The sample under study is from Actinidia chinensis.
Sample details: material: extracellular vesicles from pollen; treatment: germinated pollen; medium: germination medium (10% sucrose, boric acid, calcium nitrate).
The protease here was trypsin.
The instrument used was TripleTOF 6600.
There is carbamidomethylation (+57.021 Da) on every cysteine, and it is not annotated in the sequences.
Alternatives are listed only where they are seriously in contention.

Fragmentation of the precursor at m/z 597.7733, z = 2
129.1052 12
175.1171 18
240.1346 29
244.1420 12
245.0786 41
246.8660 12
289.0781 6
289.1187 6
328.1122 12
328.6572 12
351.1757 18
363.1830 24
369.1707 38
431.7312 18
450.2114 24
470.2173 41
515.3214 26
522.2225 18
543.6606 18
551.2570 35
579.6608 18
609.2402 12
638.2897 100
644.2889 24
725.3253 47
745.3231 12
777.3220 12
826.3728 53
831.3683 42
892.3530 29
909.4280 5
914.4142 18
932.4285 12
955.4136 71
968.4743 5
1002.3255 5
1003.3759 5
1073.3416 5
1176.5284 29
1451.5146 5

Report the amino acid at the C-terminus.
Arginine (R).

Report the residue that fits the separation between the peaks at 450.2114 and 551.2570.
Spacing 101.0456 -> threonine (T), residue mass 101.0477.

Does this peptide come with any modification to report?
Yes, record cyclisation to pyroglutamate on the N-terminus.

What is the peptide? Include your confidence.
(-17.03)-QKETSSTSGMR
Confidence: 99%

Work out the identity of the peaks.
175.1171 -> y1, 240.1346 -> b2, 363.1830 -> y3, 369.1707 -> b3, 450.2114 -> y4, 470.2173 -> b4, 551.2570 -> y5, 638.2897 -> y6, 644.2889 -> b6, 725.3253 -> y7, 745.3231 -> b7, 826.3728 -> y8, 955.4136 -> y9

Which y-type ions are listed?
y1, y3, y4, y5, y6, y7, y8 and y9.